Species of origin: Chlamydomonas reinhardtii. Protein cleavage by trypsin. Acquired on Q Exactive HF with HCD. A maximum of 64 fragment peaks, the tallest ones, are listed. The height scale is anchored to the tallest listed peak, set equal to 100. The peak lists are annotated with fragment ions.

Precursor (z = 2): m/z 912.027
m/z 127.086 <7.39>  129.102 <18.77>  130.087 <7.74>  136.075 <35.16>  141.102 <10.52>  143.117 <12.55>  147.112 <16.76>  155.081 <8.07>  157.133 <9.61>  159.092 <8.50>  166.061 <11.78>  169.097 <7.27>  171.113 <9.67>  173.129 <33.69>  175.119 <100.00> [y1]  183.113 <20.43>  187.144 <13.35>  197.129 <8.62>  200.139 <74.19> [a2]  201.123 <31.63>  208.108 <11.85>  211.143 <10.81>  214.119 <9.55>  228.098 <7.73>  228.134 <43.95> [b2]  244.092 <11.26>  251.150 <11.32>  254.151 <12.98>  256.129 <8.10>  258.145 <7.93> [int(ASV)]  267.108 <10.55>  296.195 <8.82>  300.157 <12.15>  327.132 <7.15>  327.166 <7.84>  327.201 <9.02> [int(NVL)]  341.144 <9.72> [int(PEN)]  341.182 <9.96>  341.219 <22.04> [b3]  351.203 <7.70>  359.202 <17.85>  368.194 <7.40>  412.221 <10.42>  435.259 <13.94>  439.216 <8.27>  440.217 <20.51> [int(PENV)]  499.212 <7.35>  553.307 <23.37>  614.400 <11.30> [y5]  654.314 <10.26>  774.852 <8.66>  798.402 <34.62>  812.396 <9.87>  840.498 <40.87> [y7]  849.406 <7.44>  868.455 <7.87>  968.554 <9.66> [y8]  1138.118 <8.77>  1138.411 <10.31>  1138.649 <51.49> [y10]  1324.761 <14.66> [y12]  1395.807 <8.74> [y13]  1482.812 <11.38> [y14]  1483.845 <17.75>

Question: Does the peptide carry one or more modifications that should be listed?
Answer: Nope.

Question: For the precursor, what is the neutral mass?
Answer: Applying (m/z − 1.00728) × 2 yields 1822.039 Da.

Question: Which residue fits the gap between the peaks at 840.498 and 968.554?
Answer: Here the gap is 128.056, a match for glutamine (Q) with its residue mass of 128.059.

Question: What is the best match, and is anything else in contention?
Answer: NLLSASVGLQPENVLIR, near certain

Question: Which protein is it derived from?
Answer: Flagellar associated protein (CHLRE_02g077750v5, A0A2K3E094), residues 368 to 384.

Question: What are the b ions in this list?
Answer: b2 and b3.